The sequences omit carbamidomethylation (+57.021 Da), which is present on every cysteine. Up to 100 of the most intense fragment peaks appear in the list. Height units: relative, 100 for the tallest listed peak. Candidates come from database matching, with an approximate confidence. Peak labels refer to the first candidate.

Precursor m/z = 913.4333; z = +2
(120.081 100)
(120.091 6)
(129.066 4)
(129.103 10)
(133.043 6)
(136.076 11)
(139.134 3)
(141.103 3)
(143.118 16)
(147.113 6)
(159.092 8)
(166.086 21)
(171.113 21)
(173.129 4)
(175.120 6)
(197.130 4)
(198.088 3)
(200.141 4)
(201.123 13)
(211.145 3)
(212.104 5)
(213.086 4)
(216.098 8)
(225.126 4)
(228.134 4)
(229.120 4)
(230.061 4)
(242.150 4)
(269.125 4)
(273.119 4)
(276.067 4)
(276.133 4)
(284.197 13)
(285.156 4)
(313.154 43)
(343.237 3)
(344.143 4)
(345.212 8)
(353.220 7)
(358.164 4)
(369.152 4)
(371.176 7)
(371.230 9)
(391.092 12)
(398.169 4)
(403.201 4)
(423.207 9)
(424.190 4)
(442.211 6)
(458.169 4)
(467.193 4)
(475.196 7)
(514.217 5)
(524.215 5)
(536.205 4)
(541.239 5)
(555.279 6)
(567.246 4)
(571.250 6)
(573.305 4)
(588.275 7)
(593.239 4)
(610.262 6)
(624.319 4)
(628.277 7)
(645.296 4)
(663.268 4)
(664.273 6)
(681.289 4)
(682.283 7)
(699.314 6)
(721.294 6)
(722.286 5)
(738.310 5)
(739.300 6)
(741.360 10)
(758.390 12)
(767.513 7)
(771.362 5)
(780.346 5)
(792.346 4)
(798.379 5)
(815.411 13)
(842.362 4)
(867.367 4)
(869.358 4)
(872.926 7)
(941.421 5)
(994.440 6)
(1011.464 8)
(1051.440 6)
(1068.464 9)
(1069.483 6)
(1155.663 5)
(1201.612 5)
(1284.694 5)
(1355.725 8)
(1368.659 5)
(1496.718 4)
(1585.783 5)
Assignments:
- 166.09: y1 +F
- 313.15: y2 +F
- 699.31: y6
- 1011.46: y9 +PNT
- 1068.46: y10 +G
- 171.11: b2 +GI
- 284.20: b3 +L
- 371.23: b4 +S
- 573.31: b6 +MA
- 758.39: b8 +NA
- 815.41: b9 +G
- 423.21: y3-H2O
- 424.19: y3-NH3
- 567.25: y5-H2O
- 681.29: y6-H2O
- 682.28: y6-NH3
- 994.44: y9-NH3
- 1051.44: y10-NH3
- 353.22: b4-H2O
- 741.36: b8-NH3
- 798.38: b9-NH3
- 143.12: a2
- 343.24: a4
- 129.07: int. AG
- 173.13: int. LS-CO
- 198.09: int. NT-H2O
- 201.12: int. LS
- 212.10: int. PN
- 216.10: int. NT
- 269.13: int. GPN
- 273.12: int. TNG
- 276.13: int. QF
- 403.20: int. LSMA
- 571.25: int. PNTNGS
- 120.08: imm. F
Peptide matches:
1. GILSMANAGPNTNGSQFF (0.85)
2. GLLSMANAGPNTNGSQFF (0.15)
Leucine and isoleucine cannot be told apart here.
PTMs: none
Molecular formula: C79H120N22O26S
Monoisotopic mass: 1824.8465 Da
Share of listed intensity explained: 54%
Cleavages seen: 9 of 17
Observed mass: 1824.852 Da
Order taken from the database: G1-I2, M5-A6, N7-A8, P10-T12, N13-Q16

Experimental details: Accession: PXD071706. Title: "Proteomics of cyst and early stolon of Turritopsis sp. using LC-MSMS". The sample: organism: Turritopsis sp; material: cyst; treatment: mechanical injury. The protease used was trypsin. The fragmentation method was HCD, and the measurements were made on LTQ Orbitrap.